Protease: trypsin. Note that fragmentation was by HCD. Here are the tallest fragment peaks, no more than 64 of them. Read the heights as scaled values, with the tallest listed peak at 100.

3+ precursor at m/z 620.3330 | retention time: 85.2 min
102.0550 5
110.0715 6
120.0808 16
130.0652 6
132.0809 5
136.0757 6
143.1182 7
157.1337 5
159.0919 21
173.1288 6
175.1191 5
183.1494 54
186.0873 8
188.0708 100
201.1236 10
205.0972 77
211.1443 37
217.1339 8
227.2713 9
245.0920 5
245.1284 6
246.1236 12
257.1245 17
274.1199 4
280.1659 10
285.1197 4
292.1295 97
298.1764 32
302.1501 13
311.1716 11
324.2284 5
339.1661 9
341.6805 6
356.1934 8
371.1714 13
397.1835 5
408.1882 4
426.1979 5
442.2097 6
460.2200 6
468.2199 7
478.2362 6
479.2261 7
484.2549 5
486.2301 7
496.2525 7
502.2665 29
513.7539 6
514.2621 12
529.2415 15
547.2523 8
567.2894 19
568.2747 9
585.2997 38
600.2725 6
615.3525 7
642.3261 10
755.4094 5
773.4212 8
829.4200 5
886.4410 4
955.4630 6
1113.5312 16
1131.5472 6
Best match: QGAVSAAPFGSASILPISW
Certainty: 90%
Modifications: none | Molecular formula: C86H131N21O25 | Error: +7.9 ppm | Matched intensity: 68% | Residues the ladder does not order: Q1-G2, S5-A6, P8-F9, S11-S13, P16-I17
What each peak is:
- 292.13: y2
- 205.10: y1
- 183.15: internal LP-28
- 585.30: b7
- 211.14: internal LP
- 298.18: internal PIS
- 502.27: y4
- 159.09: imm. W
- 567.29: b7-18
- 257.12: b3
- 1113.53: b13-18
- 120.08: imm. F
- 302.15: internal PFG
- 514.26: b6
- 201.12: internal SI
- 280.17: internal PIS-18
- 339.17: b4-17
- 568.27: b7-17
- 217.13: internal PF-28
- 547.25: internal PFGSAS
- 356.19: b4
- 186.09: b2
- 496.25: b6-18
- 615.35: y5
- 245.13: internal PF
- 955.46: b11-18
- 1131.55: b13
- 460.22: internal PFGSA
- 173.13: internal SI-28
- 484.25: y4-18
- 829.42: b9
- 426.20: b5-17
- 324.23: internal ILP
- 274.12: y2-18
- 886.44: b10